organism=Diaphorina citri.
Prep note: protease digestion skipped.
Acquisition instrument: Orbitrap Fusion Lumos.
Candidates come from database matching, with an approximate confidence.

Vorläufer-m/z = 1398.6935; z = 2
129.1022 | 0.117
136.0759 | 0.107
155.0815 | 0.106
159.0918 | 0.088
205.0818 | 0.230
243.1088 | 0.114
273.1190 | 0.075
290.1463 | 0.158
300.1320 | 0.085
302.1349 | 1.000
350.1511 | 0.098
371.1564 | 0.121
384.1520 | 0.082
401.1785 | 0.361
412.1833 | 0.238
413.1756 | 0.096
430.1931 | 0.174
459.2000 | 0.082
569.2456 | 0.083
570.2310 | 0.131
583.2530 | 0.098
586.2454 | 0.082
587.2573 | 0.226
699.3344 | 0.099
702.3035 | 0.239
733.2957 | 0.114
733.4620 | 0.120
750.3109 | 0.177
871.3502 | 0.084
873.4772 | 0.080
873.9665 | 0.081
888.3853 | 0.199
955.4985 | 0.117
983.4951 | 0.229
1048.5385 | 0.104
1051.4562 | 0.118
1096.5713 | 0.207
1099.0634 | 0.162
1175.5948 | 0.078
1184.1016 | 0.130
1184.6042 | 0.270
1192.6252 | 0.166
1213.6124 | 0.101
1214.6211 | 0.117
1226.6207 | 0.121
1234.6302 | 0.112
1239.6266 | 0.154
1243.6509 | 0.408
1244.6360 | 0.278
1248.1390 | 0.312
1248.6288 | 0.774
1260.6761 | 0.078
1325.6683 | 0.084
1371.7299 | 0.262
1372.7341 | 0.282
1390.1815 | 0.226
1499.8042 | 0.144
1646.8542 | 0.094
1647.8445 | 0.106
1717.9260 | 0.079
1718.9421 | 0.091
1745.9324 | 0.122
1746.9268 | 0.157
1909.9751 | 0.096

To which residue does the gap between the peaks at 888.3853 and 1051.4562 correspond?
The residue mass of tyrosine (Y) is 163.0633, which matches the gap of 163.0709.

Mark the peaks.
136.0759	imm Y
155.0815	int PG
159.0918	imm W
205.0818	y2
243.1088	int NQ
273.1190	int TGN
300.1320	int GNQ
302.1349	y3
350.1511	int YW
371.1564	b4
401.1785	int TGNQ
412.1833	y4-H2O
430.1931	y4
459.2000	int WTGN
583.2530	y6-H2O
586.2454	b6
699.3344	b7
702.3035	y7
871.3502	y8-NH3
873.4772	b15(2+)
888.3853	y8
955.4985	a9
983.4951	b9
1051.4562	y9
1096.5713	b10
1175.5948	b20-NH3(2+)
1184.1016	b20(2+)
1184.6042	b20(2+) M+1
1213.6124	y20(2+)
1226.6207	b11-NH3
1239.6266	b21-NH3(2+)
1243.6509	b11
1248.1390	b21(2+)
1371.7299	b12
1372.7341	b12 M+1
1390.1815	precursor-NH3(2+)
1499.8042	b13
1646.8542	b14
1647.8445	b14 M+1
1745.9324	b15
1746.9268	b15 M+1

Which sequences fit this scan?
SPADSQLQRLFKQFVYWTGNQPGE
Assignment confidence: firm, 99%

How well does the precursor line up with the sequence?
Against the calculated m/z of 1398.6906, the error is +2.0 ppm.

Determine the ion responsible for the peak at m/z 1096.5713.
Identity of m/z 1096.5713: b10 - the first 10 residues (SPADSQLQRL), charge 1+.

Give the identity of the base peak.
m/z 302.1349 is identified as y3, representing the last 3 residues (PGE), charge 1+.